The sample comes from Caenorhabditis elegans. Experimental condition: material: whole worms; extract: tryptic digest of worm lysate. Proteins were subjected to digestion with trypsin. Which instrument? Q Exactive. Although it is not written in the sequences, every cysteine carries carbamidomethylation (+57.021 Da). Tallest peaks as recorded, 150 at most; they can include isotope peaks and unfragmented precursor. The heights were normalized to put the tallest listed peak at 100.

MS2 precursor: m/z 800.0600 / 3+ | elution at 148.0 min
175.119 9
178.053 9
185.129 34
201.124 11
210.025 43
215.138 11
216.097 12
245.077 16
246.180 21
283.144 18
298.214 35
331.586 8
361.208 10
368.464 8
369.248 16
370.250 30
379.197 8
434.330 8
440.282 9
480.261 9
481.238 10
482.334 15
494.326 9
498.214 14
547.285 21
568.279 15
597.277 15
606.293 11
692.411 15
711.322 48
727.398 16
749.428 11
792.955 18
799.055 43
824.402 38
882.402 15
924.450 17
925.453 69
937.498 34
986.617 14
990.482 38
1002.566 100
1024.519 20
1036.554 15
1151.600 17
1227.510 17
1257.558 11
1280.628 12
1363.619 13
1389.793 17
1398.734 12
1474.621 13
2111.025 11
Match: KGFLFVGMGVDEQNTDIWDVK - 99%
Modified residues: none
Chemical formula: C109H164N26O33S
Matched intensity: 19%
Taxon: Caenorhabditis elegans
Peak labels: 246.18 y2, 361.21 y3, 379.20 y6-H2O++, 547.29 y4, 692.41 b6, 749.43 b7, 937.50 b9, 990.48 y8, 1036.55 b10, 1151.60 b11, 1280.63 b12